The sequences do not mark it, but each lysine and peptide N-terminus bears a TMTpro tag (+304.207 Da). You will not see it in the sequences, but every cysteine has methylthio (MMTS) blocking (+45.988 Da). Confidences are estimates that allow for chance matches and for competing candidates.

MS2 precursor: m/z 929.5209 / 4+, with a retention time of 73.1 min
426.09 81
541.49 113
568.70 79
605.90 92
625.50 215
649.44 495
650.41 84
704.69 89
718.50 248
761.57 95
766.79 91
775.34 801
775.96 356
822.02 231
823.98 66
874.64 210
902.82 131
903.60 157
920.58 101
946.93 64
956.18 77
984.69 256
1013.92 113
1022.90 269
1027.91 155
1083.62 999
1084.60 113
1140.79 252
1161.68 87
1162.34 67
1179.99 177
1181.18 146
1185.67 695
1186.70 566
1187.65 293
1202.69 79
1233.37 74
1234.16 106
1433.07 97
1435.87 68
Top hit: NKPTSLWNPTYGSW(ox)FTEKPTK, probability 70%
Precursor neutral mass: 3714.054 Da
Ions assigned:
y3: 649.44
y4++: 541.49
y5++: 605.90
y10++: 902.82
y13++: 1083.62
y14++: 1140.79
y19++: 1433.07
b5++: 568.70
b6++: 625.50
b7: 1435.87
b7++: 718.50
b8++: 775.34
b9++: 823.98
b11++: 956.18
b13++: 1027.91
b15++: 1202.69
b18+++: 1022.90
b11-H2O++: 946.93
a3: 920.58
b10++ or y9++: 874.64
y11++ or b12++: 984.69
y3 isotope: 650.41

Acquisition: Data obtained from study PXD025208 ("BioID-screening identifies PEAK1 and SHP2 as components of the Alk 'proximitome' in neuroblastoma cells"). Species sampled: Homo sapiens. Conditions of this sample: strain: neuroblastoma cell line expressing inducible ALK-BirA*; material: cells; extract: streptavidin pull-down of biotinylated proteins. Digestion of the proteins employed trypsin. Spectra were recorded on Orbitrap Fusion Lumos using CID fragmentation. Fragments were measured at unit resolution, so match them within 0.5 m/z.